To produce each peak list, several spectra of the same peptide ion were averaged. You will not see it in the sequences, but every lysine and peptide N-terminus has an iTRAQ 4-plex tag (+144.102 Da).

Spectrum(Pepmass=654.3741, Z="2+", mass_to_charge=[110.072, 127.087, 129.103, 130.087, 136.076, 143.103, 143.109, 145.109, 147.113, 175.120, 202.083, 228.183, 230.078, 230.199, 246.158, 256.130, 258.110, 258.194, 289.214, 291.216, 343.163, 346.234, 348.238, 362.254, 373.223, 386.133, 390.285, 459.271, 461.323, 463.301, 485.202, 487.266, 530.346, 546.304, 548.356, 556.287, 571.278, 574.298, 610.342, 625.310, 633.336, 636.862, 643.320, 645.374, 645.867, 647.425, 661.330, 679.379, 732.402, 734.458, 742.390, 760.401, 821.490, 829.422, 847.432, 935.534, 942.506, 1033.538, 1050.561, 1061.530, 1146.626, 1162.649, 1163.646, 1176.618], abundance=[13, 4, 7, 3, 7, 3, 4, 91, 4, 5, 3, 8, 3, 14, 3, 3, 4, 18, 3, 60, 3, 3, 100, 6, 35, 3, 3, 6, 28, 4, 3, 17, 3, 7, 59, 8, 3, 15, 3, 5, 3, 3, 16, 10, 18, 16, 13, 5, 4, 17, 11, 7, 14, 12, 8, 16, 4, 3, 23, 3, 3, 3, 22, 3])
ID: IDNSSVSIGK (0.99)
Modified residues: only the fixed ones | Bond coverage: 9 of 9 | Order not fixed by the main ion series: none
Annotated peaks:
291.216,y1
348.238,y2
461.323,y3
548.356,y4
647.425,y5
734.458,y6
821.490,y7
935.534,y8
1050.561,y9
258.194,b1
373.223,b2
487.266,b3
574.298,b4
661.330,b5
760.401,b6
847.432,b7
530.346,y4-H2O
1033.538,y9-NH3
556.287,b4-H2O
643.320,b5-H2O
742.390,b6-H2O
829.422,b7-H2O
942.506,b8-H2O
230.199,a1
459.271,a3
546.304,a4
633.336,a5
732.402,a6
645.374,precursor-H2O^2+
645.867,precursor-NH3^2+
202.083,internal-NS
230.078,internal-DN
145.109,intact tag

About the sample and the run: This one is from Plasmodium falciparum. Dissociation method: HCD.